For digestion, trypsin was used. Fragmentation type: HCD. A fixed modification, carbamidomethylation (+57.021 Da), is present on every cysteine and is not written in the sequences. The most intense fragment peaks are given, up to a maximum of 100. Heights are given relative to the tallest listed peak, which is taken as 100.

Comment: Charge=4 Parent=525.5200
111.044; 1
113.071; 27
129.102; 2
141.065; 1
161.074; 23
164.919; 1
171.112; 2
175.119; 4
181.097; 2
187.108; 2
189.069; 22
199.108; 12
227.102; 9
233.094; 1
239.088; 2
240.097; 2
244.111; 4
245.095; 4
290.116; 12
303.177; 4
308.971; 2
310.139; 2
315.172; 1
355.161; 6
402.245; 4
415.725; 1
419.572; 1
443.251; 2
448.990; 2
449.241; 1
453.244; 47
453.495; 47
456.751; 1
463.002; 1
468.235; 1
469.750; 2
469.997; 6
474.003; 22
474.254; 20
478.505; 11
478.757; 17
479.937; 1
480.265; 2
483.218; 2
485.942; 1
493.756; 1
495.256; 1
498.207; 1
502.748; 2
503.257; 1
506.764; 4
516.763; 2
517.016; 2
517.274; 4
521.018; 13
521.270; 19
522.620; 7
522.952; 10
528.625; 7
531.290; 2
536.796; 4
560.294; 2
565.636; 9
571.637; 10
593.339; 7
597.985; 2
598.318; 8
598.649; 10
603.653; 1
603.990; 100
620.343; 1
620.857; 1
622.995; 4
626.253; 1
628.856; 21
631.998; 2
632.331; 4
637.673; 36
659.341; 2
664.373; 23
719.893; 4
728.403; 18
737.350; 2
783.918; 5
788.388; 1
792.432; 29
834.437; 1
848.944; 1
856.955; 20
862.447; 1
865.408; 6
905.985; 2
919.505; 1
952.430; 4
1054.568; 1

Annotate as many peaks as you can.
161.074 -> a2, 171.112 -> int(TP-28), 175.119 -> y1, 181.097 -> int(TP-18), 189.069 -> b2, 199.108 -> int(TP), 227.102 -> int(PE), 233.094 -> int(MT), 290.116 -> b3, 303.177 -> y2, 355.161 -> int(PEQ), 402.245 -> y3, 419.572 -> y10^3, 443.251 -> y11^3, 453.244 -> y15^4, 453.495 -> y15^4 M+1, 478.505 -> y16^4, 478.757 -> y16^4 M+1, 483.218 -> int(PEQQ), 485.942 -> y12^3, 521.018 -> precursor-18^4, 521.270 -> precursor-17^4, 528.625 -> y13^3, 531.290 -> y4, 536.796 -> y8^2, 571.637 -> y14^3, 593.339 -> y9^2, 603.990 -> y15^3, 620.343 -> y10-17^2, 626.253 -> b6-18, 628.856 -> y10^2, 637.673 -> y16^3, 659.341 -> y5, 664.373 -> y11^2, 719.893 -> y12-17^2, 728.403 -> y12^2, 783.918 -> y13-17^2, 788.388 -> y6, 792.432 -> y13^2, 856.955 -> y14^2, 1054.568 -> y8-18

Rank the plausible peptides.
GMTPEQQAAIRKEQEVQR (99%)